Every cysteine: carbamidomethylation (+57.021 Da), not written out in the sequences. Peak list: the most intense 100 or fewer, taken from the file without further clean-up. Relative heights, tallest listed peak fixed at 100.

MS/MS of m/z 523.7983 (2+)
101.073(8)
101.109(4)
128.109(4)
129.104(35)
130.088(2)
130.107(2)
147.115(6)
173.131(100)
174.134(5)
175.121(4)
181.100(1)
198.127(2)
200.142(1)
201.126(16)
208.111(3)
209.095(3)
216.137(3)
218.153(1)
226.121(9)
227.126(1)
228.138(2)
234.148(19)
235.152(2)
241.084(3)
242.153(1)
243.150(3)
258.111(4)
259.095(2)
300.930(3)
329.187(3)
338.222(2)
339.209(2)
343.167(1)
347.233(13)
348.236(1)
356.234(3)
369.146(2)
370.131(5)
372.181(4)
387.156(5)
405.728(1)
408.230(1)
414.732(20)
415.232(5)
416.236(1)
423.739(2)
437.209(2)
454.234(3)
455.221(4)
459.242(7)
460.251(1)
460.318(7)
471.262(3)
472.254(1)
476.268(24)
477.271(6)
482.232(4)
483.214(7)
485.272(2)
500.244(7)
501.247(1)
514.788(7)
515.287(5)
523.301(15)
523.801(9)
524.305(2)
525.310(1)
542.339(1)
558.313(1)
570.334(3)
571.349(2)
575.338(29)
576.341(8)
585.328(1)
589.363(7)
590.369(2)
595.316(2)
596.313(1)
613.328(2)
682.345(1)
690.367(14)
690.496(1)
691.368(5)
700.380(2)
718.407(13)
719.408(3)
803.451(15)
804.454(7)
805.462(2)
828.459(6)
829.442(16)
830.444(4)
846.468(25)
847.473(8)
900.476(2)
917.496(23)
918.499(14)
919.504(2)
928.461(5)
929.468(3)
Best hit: SIQEEIISK
How sure: high
Modifications: none; Molecular formula: C45H79N11O17; Calculated mass: 1045.5655 Da; Precursor error: +15.8 ppm; Bond coverage: 7 of 8; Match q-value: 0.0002; From protein: Elongation factor G (fusA, A0A2R7ZU98); Protein positions: 681-689; Taxon: Carnobacterium divergens; Measured neutral mass: 1045.582 Da
What each peak is:
mz,ion
147.115,y1+
234.148,y2+
347.233,y3+
460.318,y4+
589.363,y5+
718.407,y6+
846.468,y7+
423.739,y7++
201.126,b2+
329.187,b3+
900.476,b8+
129.104,y1-H2O+
130.088,y1-NH3+
216.137,y2-H2O+
571.349,y5-H2O+
828.459,y7-H2O+
829.442,y7-NH3+
414.732,y7-H2O++
682.345,b6-H2O+
173.131,a2+
514.788,p-H2O++
523.801,p++
241.084,int. EE-H2O
242.153,int. IQ
258.111,int. QE
259.095,int. EE
369.146,int. QEE-H2O
372.181,int. EEI
387.156,int. QEE
500.244,int. IQEE
101.073,immonium Q
101.109,immonium K
130.107,y1-H2O+ M+1
174.134,a2+ M+1
235.152,y2+ M+1
348.236,y3+ M+1
415.232,y7-H2O++ M+1
501.247,int. IQEE M+1
515.287,p-H2O++ M+1
524.305,p++ M+1
590.369,y5+ M+1
719.408,y6+ M+1
830.444,y7-NH3+ M+1
847.473,y7+ M+1

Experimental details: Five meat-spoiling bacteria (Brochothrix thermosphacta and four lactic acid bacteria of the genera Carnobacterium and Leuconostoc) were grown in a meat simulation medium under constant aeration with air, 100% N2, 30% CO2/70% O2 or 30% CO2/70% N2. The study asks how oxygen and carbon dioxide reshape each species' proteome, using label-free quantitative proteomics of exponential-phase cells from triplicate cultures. Conditions of this sample: material: bacterial cells; medium: meat simulation medium; time: exponential growth phase. Digestion was done with trypsin. Precursors were fragmented using HCD; instrument: Q Exactive HF-X.